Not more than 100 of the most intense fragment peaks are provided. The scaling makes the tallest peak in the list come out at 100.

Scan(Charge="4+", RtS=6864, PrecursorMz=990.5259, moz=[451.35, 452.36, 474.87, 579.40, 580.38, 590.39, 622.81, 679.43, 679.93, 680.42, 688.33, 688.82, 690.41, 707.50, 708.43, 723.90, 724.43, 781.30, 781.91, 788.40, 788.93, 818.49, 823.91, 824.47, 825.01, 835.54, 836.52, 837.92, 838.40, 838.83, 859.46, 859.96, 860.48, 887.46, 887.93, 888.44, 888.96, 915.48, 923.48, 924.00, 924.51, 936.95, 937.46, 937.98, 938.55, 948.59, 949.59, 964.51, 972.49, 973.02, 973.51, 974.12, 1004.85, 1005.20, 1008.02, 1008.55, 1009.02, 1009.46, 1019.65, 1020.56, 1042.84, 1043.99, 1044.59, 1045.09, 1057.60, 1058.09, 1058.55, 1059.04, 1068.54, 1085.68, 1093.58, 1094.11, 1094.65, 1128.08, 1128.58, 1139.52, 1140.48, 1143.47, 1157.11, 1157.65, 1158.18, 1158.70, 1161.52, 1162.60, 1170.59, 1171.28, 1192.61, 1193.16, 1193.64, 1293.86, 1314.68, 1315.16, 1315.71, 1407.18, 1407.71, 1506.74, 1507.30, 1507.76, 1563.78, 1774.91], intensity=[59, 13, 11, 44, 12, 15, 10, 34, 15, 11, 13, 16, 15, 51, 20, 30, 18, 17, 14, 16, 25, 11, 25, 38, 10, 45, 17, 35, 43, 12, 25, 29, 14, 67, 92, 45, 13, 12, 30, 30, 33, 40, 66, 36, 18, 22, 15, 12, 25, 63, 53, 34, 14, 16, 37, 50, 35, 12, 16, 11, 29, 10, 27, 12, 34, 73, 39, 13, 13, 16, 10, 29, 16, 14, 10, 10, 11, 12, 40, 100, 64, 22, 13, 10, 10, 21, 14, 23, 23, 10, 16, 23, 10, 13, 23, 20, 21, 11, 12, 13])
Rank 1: [+304.2071]-AVDPEDTETLADLVVAAVQAANENAQALQQQK[+304.2071]
Probability correct: 99%
Modified residues: a TMTpro tag on the N-terminus and a TMTpro tag on K32
Chemical formula: C157[13C]14H282N42[15N]4O60
Calculated mass: 3958.0780 Da
Precursor error: -0.9 ppm
Share of listed intensity explained: 25%
Backbone bonds with an ion: 15 of 31
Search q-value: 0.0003
Source protein: Nucleoid-associated protein KY5_4283 (KY5_4283, A0A291QC68)
Taxon: Streptomyces formicae
Neutral mass: 3958.074 Da
Order taken from the database: A1-D3, P4-E8, T9-V14, V15-A16, N22-Q26
Fragment annotation: y1 = 451.35; y1 iso1 = 452.36; y5(2+) = 474.87; y2 = 579.40; y2 iso1 = 580.38; b3 = 590.39; y3-17 = 690.41; y3 = 707.50; y3 iso1 = 708.43; y4-17 = 818.49; y4 = 835.54; y4 iso1 = 836.52; y13(2+) = 859.46; y14(2+) = 923.48; y5 = 948.59; y5 iso1 = 949.59; b16(2+) = 972.49; b17(2+) = 1008.02; y6 = 1019.65; y6 iso1 = 1020.56; b18(2+) = 1057.60; y18(2+) = 1093.58; y19(2+) or b8-18 = 1143.47; b20(2+) = 1157.11; b8 = 1161.52; b8 iso1 = 1162.60; b21(2+) = 1192.61

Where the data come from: Organism of origin: Streptomyces formicae. Sample conditions: material: whole-cell biomass; medium: SFM agar; time: 5 days growth. Proteolysis was carried out with trypsin. Instrument: Orbitrap Eclipse; fragmentation: CID. Expect fragment mass errors of up to 0.5 m/z.